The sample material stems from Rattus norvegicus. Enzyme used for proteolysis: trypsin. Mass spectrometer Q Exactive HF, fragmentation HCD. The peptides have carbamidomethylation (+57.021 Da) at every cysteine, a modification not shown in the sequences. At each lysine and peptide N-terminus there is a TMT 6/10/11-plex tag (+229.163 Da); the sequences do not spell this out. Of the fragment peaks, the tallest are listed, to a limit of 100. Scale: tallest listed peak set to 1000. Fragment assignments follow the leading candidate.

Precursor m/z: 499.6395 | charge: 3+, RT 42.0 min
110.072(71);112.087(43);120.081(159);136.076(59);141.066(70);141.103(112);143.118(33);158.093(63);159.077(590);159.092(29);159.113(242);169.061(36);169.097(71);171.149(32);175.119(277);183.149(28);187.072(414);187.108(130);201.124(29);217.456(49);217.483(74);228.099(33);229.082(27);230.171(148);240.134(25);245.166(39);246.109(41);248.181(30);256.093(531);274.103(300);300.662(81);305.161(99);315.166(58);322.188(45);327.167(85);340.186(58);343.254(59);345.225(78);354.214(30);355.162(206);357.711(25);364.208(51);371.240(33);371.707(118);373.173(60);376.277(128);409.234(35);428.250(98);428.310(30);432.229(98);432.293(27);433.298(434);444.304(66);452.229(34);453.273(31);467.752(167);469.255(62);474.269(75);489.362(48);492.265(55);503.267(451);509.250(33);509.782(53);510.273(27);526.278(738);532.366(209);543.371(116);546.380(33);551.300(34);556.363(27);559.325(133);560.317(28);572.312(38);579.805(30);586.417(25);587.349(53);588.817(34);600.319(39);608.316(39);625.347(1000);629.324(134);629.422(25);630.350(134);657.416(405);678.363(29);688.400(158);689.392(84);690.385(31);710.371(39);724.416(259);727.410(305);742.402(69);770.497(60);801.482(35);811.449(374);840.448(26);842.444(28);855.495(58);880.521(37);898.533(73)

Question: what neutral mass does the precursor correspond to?
Multiplying (m/z − 1.00728) by 3 gives a neutral mass of 1495.897 Da.

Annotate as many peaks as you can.
y1 +R	175.12
y3 +PV	371.24
y5 +ST	559.33
y6 +A	630.35
y7 +P	727.41
y7++	364.21
b1 +I	343.25
b2 +T	444.30
b3 +V	543.37
b4 +N	657.42
b5 +L	770.50
y1-NH3	158.09
y3-NH3	354.21
y9-NH3++	469.26
a4	629.42
imm(R-NH3)	112.09
intact tag	230.17

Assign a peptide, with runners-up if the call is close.
ITVNLPASTPVR - 99%